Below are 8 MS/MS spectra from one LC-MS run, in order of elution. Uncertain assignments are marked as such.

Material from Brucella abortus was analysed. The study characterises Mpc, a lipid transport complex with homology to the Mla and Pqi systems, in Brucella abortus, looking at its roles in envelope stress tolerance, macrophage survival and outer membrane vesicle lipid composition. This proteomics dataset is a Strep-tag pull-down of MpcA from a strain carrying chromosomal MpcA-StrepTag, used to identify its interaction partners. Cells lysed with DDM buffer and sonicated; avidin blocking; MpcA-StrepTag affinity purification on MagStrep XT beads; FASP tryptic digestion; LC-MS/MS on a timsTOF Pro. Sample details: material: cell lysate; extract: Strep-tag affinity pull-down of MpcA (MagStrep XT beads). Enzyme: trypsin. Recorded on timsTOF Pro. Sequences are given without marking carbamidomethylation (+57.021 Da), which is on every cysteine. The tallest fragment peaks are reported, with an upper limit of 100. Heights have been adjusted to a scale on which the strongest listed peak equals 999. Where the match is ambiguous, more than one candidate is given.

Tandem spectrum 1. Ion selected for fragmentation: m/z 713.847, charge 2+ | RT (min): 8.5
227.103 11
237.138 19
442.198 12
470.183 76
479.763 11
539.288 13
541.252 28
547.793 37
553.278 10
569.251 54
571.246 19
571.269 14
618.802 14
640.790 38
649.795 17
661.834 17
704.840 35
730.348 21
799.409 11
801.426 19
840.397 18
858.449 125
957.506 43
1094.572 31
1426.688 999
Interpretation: SNMHVGGRPEQSK
Confidence in the match: 90%
Mods: none | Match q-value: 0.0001 | Protein match: Glutathione synthetase (gshB, Q57AD1) | Measured neutral mass: 1425.679 Da | Residues the ladder does not order: S1-M3, G7-S12
Matched peaks: 1426.688 = p, 858.449 = y(8), 470.183 = b(4), 569.251 = b(5), 957.506 = y(9), 640.790 = b(12)^2, 547.793 = y(10)^2, 704.840 = p-H2O^2, 1094.572 = y(10), 541.252 = a(5), 801.426 = y(7), 571.269 = y(5)-NH3

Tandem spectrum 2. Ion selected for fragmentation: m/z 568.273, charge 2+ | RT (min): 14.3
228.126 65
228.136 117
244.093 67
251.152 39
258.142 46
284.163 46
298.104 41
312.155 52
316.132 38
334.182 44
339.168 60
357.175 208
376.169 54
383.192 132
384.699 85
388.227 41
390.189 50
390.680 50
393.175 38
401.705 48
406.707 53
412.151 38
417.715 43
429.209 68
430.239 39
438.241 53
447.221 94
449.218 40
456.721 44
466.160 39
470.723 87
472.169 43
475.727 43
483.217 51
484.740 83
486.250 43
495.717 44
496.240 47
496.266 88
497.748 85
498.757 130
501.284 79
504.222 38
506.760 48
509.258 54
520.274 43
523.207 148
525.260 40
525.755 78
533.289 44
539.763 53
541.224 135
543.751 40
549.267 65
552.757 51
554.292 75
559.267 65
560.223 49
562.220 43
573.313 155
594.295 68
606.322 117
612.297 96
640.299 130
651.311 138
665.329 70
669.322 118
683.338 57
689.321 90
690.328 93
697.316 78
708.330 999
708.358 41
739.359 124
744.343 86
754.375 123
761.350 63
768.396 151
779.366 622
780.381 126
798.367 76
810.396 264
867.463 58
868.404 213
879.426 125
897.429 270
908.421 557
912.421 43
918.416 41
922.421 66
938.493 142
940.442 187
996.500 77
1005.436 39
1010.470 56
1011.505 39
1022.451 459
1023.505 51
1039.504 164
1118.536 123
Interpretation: INEAGGFNGEK
Confidence in the match: 99%
Mods: none | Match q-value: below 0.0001 | Protein match: Leu/Ile/Val-binding protein homolog 4 (BruAb2_0024, Q57A58) | Measured neutral mass: 1134.531 Da | Residues the ladder does not order: N8-K11
Matched peaks: 708.330 = y(7), 779.366 = y(8), 908.421 = y(9), 1022.451 = y(10), 357.175 = b(3), 651.311 = y(6), 228.136 = b(2), 447.221 = y(4), 690.328 = y(7)-H2O, 689.321 = b(7), 429.209 = y(4)-H2O, 594.295 = y(5), 559.267 = p-H2O^2, 761.350 = y(8)-H2O, 339.168 = b(3)-H2O, 390.189 = y(8)^2, 258.142 = y(2)-H2O, 1005.436 = y(10)-NH3

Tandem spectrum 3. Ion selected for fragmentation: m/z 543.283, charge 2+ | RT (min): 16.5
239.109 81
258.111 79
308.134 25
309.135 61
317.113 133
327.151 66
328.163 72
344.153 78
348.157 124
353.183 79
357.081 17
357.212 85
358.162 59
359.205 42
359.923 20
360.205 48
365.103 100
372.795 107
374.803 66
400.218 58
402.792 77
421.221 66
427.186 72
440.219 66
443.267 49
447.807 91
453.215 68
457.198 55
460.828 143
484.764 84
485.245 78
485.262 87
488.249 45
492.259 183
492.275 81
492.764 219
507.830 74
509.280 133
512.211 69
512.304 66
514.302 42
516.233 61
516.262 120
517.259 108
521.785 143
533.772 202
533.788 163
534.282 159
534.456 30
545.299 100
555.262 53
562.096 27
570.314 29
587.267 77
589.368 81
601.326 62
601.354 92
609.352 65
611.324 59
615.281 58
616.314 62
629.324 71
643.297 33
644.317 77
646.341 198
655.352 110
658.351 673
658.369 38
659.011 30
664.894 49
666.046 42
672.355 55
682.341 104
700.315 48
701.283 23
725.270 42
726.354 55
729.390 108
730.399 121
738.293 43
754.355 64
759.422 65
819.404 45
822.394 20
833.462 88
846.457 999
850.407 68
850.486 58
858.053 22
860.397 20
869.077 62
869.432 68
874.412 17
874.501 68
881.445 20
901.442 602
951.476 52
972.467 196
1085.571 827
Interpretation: IAGDAGIEPSR
Confidence in the match: 99%
Mods: none | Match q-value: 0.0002 | Protein match: Dihydropteroate synthase (folP, Q57DA1) | Measured neutral mass: 1084.551 Da | Residues the ladder does not order: G3-D4, P9-R11
Matched peaks: 658.351 = y(6), 901.442 = y(9), 972.467 = y(10), 534.282 = p-H2O^2, 729.390 = y(7), 485.245 = b(6), 601.326 = y(5), 488.249 = y(4), 359.205 = y(3)

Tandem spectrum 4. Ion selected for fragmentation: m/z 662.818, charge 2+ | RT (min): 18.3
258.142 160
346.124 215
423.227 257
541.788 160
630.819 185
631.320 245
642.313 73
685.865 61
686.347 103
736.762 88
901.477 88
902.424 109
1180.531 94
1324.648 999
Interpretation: RGEITETDFEK
Confidence in the match: 60%
Competing matches: something else, probability 40%
Measured neutral mass: 1323.621 Da
Matched peaks: 423.227 = y(3), 346.124 = internal ETD, 258.142 = y(2)-H2O, 902.424 = b(8), 686.347 = b(6)

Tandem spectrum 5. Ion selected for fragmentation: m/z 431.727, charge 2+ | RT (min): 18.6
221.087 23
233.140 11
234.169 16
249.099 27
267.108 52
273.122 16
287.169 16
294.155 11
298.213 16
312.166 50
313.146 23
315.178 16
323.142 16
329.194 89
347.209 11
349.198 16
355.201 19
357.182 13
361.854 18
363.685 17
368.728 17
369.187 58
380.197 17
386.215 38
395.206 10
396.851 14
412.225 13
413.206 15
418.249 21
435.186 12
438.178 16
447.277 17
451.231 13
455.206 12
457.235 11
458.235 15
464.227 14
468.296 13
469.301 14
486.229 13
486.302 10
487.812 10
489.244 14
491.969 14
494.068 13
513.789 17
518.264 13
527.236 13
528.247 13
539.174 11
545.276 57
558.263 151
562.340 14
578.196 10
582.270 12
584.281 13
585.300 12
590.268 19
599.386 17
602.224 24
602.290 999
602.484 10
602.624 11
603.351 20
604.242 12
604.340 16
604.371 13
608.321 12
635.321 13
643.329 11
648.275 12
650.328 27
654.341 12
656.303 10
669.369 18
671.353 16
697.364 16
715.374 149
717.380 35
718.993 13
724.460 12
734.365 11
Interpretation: FLGDTPGR
Confidence in the match: 99%
Mods: none | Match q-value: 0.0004 | Protein match: DUF6460 domain-containing protein (BruAb1_0334, Q57F50) | Measured neutral mass: 861.439 Da | Residues the ladder does not order: D4-T5, P6-R8
Matched peaks: 602.290 = y(6), 715.374 = y(7), 329.194 = y(3), 545.276 = y(5), 312.166 = y(3)-NH3, 697.364 = y(7)-H2O, 412.225 = y(4)-H2O, 528.247 = y(5)-NH3, 584.281 = y(6)-H2O

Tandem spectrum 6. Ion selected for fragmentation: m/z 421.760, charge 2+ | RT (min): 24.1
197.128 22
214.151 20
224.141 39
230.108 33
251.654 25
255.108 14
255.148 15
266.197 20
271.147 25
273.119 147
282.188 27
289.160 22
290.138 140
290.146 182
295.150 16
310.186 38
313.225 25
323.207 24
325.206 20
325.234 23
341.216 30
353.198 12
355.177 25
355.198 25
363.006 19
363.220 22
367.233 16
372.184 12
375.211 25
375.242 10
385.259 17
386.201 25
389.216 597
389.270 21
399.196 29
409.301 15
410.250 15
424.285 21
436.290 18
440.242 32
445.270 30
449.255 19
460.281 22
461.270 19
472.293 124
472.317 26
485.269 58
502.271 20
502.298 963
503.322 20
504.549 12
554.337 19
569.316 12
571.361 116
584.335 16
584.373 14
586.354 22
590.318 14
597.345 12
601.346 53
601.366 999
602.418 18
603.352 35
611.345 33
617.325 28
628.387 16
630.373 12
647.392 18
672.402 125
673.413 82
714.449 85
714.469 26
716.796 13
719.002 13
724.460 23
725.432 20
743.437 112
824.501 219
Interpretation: QLVIVDR
Confidence in the match: 99%
Mods: none | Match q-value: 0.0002 | Protein match: Large ribosomal subunit protein uL2 (rplB, Q57CR1) | Measured neutral mass: 841.505 Da | Residues the ladder does not order: D6-R7
Matched peaks: 601.366 = y(5), 502.298 = y(4), 389.216 = y(3), 290.146 = y(2), 273.119 = y(2)-NH3, 714.449 = y(6), 485.269 = y(4)-NH3, 224.141 = b(2)-H2O, 341.216 = b(3), 251.654 = y(4)^2, 313.225 = a(3), 323.207 = b(3)-H2O, 436.290 = b(4)-H2O, 584.335 = y(5)-NH3, 372.184 = y(3)-NH3

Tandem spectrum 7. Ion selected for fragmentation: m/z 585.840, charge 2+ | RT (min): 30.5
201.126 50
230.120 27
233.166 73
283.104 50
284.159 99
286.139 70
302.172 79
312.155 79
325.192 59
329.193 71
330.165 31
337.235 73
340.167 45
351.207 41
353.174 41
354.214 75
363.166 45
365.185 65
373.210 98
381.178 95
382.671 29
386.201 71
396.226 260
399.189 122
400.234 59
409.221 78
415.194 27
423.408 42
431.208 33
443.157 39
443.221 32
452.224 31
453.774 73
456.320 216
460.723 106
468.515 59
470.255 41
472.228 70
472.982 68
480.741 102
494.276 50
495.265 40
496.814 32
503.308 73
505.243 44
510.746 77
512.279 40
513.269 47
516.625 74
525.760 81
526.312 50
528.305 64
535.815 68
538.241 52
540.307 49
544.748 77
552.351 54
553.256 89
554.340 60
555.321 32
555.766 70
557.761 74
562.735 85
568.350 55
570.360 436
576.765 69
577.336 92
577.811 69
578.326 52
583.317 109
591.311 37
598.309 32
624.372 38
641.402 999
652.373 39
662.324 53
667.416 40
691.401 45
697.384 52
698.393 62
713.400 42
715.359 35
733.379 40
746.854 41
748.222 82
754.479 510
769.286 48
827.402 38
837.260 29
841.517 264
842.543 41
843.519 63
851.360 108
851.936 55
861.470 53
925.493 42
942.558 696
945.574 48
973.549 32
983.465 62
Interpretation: EVTSLANPIVK
Confidence in the match: 99%
Mods: none | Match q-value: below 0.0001 | Protein match: RNA methyltransferase, TrmH family (BruAb1_0146, Q57FM6) | Measured neutral mass: 1169.665 Da | Residues the ladder does not order: E1-V2, P8-I9, V10-K11
Matched peaks: 641.402 = y(6), 942.558 = y(9), 754.479 = y(7), 570.360 = y(5), 841.517 = y(8), 396.226 = internal LANP, 456.320 = y(4), 399.189 = b(4)-H2O, 373.210 = internal TSLA, 302.172 = a(3), 312.155 = b(3)-H2O, 386.201 = internal SLAN, 925.493 = b(9), 624.372 = y(6)-NH3, 715.359 = b(7), 330.165 = b(3)

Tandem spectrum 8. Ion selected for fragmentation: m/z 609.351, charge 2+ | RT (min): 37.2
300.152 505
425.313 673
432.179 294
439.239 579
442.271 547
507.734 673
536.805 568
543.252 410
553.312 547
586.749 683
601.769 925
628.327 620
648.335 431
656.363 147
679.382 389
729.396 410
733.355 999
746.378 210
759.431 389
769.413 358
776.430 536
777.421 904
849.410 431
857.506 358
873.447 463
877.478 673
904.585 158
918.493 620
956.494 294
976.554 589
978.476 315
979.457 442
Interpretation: GAIVTPYEIVR
Confidence in the match: 90%
Mods: none | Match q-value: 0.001 | Protein match: Molybdopterin adenylyltransferase (BruAb2_0726, Q577Q2) | Measured neutral mass: 1216.687 Da | Residues the ladder does not order: G1-I3, Y7-R11
Matched peaks: 877.478 = y(7), 976.554 = y(8), 439.239 = y(7)^2, 536.805 = y(9)-NH3^2, 442.271 = b(5), 776.430 = y(6), 679.382 = y(5)